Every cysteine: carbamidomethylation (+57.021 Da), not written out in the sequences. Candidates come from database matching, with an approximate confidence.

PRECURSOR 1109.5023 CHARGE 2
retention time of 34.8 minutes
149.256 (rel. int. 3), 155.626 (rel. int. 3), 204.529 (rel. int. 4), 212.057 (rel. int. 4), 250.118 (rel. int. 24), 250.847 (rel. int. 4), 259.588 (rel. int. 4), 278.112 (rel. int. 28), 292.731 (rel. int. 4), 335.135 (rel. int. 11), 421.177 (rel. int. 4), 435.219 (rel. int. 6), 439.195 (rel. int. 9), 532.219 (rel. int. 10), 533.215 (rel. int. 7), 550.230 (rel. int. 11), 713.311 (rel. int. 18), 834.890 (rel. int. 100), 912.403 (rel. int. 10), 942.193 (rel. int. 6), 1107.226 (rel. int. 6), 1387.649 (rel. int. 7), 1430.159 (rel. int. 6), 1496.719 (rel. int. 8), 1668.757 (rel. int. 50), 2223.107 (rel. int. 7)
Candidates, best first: {"NYGSQPPSSSTSLAQYDSNSK": "90%"}
Modifications: none
Elemental formula: C92H140N26O38
Mass error: +3.5 ppm
Intensity explained: 80%
Cleavages seen: 8 of 20
Source protein: Cytoplasmic tyrosine-protein kinase BMX (BMX, P51813)
Organism: Homo sapiens
Observed mass: 2216.990 Da
Peak identities:
250.118 a2
278.112 b2
335.135 b3
435.219 y4
532.219 b5-18
533.215 y5-17
550.230 b5
713.311 y6
834.890 y16(2+)
912.403 y8
1387.649 y13
1668.757 b16

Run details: Taxon: Homo sapiens. The digestion used trypsin. Fragmentation used: HCD.